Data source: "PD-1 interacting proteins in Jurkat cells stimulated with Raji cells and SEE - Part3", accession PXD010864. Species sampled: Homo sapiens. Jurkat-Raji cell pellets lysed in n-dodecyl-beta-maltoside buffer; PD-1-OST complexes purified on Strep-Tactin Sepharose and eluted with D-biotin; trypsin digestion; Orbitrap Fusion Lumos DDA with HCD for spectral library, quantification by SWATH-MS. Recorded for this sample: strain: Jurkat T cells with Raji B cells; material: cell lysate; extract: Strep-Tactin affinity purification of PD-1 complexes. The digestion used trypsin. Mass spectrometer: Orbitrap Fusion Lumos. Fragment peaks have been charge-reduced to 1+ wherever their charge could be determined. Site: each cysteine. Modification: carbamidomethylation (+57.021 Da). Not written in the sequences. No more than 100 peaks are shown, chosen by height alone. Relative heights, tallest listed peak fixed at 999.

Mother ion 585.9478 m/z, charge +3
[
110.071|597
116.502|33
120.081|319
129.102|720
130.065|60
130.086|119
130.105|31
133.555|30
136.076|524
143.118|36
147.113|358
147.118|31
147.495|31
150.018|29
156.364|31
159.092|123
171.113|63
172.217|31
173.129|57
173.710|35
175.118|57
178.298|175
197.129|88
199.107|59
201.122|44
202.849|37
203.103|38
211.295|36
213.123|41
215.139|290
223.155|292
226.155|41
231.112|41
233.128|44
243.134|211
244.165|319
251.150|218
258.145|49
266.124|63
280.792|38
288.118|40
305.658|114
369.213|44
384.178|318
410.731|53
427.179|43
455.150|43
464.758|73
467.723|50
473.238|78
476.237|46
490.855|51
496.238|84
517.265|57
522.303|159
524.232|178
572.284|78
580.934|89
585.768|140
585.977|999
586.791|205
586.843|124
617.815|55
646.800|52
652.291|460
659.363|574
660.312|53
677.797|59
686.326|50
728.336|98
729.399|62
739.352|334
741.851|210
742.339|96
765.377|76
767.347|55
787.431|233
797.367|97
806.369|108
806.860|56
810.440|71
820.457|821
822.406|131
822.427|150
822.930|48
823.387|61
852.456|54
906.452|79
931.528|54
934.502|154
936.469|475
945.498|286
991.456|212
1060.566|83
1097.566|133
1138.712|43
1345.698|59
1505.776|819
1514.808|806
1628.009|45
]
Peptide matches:
* VLHHMGGMAGLQSMMR [strong]
Mods: none
Matched intensity: 12%
Bonds covered: 6 of 15
Source protein: Signal recognition particle subunit SRP54 (SRP54, P61011)
Neutral mass: 1754.822 Da
Order not fixed by the main ion series: V1-A9
Annotation:
- 110.07: Imm-H
- 175.12: y1
- 467.72: b9^2
- 496.24: b10^2
- 524.23: y4
- 652.29: y5
- 660.31: b13^2
- 765.38: y6
- 822.41: y7
- 991.46: b10